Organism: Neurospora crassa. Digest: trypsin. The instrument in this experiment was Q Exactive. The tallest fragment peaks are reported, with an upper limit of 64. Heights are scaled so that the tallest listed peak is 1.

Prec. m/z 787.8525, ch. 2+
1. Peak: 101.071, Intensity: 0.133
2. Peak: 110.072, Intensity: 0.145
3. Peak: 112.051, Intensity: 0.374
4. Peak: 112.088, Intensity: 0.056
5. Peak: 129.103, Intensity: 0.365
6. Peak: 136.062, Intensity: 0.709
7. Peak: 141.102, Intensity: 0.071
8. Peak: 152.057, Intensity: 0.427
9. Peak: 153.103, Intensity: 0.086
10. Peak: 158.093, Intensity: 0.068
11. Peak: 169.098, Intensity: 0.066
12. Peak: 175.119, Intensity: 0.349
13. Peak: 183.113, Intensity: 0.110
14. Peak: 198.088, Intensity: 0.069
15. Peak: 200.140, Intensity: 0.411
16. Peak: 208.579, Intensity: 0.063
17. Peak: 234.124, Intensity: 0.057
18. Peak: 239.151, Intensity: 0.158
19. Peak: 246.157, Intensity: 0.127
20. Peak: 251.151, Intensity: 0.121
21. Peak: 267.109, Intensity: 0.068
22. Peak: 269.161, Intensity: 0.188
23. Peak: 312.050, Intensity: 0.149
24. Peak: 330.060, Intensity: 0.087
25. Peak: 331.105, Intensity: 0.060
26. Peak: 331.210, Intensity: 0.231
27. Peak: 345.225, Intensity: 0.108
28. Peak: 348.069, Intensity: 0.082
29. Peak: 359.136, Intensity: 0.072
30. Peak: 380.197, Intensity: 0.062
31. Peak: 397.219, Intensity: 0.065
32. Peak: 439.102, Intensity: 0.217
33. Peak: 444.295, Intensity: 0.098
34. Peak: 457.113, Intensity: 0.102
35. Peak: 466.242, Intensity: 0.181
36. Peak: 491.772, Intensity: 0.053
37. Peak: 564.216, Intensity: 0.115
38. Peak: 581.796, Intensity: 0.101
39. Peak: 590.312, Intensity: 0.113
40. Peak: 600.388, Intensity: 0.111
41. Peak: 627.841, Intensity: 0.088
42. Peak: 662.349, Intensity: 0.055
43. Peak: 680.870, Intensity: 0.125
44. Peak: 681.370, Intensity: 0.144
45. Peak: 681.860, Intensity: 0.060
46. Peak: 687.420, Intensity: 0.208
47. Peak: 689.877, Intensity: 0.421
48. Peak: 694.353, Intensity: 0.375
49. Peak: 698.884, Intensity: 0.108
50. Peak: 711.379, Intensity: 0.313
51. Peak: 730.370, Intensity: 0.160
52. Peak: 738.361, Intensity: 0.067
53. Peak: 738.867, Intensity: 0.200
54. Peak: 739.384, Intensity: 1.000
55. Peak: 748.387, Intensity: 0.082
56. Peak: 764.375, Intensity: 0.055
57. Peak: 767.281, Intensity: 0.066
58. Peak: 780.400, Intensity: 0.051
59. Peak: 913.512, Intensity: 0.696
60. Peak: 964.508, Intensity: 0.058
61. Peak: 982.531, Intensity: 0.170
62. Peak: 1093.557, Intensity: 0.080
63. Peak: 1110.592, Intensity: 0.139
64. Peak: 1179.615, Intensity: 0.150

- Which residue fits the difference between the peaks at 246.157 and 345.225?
  With a residue mass of 99.068, valine (V) matches the gap of 99.068.

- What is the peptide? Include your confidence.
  {"KAS[Phospho]QS[Phospho]PESGVVVAR": "99%"}

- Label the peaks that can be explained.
  y9 (913.512), b2 (200.140), y1 (175.119), y7 (687.420), prec-H3PO4^2 (738.867), b3-H3PO4 (269.161), y10-H3PO4 (982.531), y11-H3PO4 (1110.592), Q immonium (101.071), y2 (246.157), b5-H3PO4 (564.216), y6 (600.388), b2-NH3 (183.113), y3 (345.225), y4 (444.295), y1-NH3 (158.093), b4-H3PO4 (397.219), R-NH3 immonium (112.088), y10-H3PO4^2 (491.772)